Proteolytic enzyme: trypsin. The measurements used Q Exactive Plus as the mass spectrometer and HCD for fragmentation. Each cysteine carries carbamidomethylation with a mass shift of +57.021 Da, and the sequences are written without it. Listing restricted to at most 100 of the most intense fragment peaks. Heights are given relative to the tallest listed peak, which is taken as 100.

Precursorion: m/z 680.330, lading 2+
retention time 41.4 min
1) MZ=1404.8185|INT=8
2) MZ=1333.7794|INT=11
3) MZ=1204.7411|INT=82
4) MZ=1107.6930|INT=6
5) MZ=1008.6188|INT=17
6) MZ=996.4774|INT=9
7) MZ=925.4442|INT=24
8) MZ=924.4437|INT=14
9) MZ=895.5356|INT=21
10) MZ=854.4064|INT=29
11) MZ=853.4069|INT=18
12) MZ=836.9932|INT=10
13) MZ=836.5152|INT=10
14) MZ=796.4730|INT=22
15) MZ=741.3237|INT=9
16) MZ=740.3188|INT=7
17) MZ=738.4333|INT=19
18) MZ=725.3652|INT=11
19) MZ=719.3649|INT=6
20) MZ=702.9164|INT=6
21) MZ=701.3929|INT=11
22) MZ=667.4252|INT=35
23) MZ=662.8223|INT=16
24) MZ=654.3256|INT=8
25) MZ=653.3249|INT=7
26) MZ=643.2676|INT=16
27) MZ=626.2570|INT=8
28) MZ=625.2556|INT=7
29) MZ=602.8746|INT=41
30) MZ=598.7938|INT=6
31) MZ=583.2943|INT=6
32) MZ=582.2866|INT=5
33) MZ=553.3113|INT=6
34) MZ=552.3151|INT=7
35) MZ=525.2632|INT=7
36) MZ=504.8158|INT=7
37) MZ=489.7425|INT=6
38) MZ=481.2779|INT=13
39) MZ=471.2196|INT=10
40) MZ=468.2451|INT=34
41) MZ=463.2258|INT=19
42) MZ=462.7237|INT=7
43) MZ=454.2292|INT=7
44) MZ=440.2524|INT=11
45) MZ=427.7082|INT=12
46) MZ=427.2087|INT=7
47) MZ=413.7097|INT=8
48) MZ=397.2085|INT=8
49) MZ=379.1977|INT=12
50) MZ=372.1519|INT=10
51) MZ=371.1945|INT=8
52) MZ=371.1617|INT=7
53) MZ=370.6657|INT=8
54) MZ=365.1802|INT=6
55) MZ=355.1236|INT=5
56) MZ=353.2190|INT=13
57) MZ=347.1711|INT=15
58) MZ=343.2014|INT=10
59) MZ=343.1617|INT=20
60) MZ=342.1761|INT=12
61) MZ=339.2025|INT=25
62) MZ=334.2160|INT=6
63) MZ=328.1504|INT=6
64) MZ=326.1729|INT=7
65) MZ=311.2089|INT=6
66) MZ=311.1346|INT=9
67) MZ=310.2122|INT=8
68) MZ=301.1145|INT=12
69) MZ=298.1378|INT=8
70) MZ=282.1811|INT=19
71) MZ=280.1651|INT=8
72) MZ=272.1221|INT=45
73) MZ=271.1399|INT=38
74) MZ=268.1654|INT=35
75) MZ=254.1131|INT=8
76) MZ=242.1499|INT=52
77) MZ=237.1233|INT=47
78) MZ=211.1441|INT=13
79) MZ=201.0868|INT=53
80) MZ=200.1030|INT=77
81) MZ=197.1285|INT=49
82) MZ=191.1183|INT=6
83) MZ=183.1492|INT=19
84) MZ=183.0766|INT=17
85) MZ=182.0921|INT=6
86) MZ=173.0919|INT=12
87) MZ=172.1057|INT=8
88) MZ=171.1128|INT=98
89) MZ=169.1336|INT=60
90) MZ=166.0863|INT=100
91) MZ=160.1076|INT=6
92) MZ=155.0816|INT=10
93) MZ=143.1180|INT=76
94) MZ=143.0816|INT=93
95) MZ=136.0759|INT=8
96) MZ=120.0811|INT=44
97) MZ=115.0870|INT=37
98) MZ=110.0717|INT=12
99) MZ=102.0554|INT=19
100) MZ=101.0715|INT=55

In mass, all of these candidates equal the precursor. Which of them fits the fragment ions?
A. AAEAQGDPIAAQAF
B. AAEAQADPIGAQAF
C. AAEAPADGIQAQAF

Candidate A, AAEAQGDPIAAQAF. Tally of matched b and y ions: 11 for A, 8 for B and 7 for C.

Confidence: 0.99
Assignments:
Q immonium: 101.0715
E immonium: 102.0554
a(2): 115.0870
F immonium: 120.0811
b(2): 143.0816
y(1): 166.0863
y(2): 237.1233
b(3)-H2O: 254.1131
AAQ internal: 271.1399
b(3): 272.1221
PIA internal: 282.1811
QGD internal: 301.1145
DPI internal: 326.1729
AAQA internal: 342.1761
b(4): 343.1617
y(3)-H2O: 347.1711
PIAA internal: 353.2190
y(3): 365.1802
AQGD internal: 372.1519
DPIA internal: 397.2085
b(5): 471.2196
PIAAQ internal: 481.2779
PIAAQA internal: 552.3151
b(7)-H2O: 625.2556
b(7): 643.2676
b(8): 740.3188
b(9): 853.4069
b(10): 924.4437